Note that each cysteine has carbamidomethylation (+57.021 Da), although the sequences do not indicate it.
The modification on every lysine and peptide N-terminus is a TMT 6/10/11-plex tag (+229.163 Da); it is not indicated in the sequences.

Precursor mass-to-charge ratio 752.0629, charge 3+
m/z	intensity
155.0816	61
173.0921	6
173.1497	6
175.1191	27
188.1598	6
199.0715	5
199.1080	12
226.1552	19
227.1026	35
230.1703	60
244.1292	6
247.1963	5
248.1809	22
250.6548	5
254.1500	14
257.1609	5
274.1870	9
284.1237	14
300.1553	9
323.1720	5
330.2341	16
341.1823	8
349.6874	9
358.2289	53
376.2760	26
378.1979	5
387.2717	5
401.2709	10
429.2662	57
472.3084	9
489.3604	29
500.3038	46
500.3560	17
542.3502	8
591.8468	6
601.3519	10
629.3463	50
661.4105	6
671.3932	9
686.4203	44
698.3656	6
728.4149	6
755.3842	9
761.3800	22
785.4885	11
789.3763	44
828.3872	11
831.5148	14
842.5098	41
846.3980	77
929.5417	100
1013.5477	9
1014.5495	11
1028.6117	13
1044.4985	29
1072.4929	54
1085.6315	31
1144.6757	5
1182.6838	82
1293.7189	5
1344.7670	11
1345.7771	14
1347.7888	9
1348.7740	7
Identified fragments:
175.1191: y(1) +R
274.1870: y(2) +V
387.2717: y(3) +I
500.3560: y(4) +L
686.4203: y(6) +GE
785.4885: y(7) +V
842.5098: y(8) +G
929.5417: y(9) +S
1028.6117: y(10) +V
1085.6315: y(11) +G
1182.6838: y(12) +P
591.8468: y(12)++
358.2289: b(1) +Q
429.2662: b(2) +A
500.3038: b(3) +A
629.3463: b(4) +E
789.3763: b(5) +C
846.3980: b(6) +G
1072.4929: b(8) +PE
257.1609: y(2)-NH3
1293.7189: y(13)-H2O
828.3872: b(6)-H2O
330.2341: a(1)
401.2709: a(2)
472.3084: a(3)
601.3519: a(4)
761.3800: a(5)
1044.4985: a(8)
155.0816: internal GP
199.1080: internal PE-CO
227.1026: internal PE
244.1292: internal GVS
254.1500: internal PGV
284.1237: internal GPE
300.1553: internal GEL
341.1823: internal PGVS
230.1703: cleaved tag
Assignment: QAAECGPEPGVSGVGELIVR - 0.99
Molecular formula: C93[13C]4H161N26[15N]O32S; Error: +1.9 ppm; Share of listed intensity explained: 80%; Neutral mass: 2253.167 Da; Stretches of unproven order: P7-E8, G15-E16
Probably co-isolated: QALEGLGDLK/2 at m/z 751.45, with y(1) 376.2760, y(2) 489.3604, b(3) 542.3502, y(4) 661.4105, b(4) 671.3932, b(5) 728.4149, y(6) 831.5148, b(8) 1013.5477, y(9) 1144.6757

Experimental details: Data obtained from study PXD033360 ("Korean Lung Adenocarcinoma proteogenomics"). Origin (species): Homo sapiens. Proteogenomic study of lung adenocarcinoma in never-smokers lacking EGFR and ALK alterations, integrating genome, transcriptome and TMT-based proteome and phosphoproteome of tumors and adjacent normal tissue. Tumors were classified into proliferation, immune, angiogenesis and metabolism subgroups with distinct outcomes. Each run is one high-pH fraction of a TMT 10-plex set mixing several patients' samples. Experimental condition: material: lung tissue; clinical group: never-smoker lung adenocarcinoma without EGFR or ALK alteration; extract: tryptic peptides, high-pH reversed-phase fraction, global proteome; fraction: 20. The peptides result from digestion with trypsin. The fragmentation method was HCD, and the measurements were made on Q Exactive.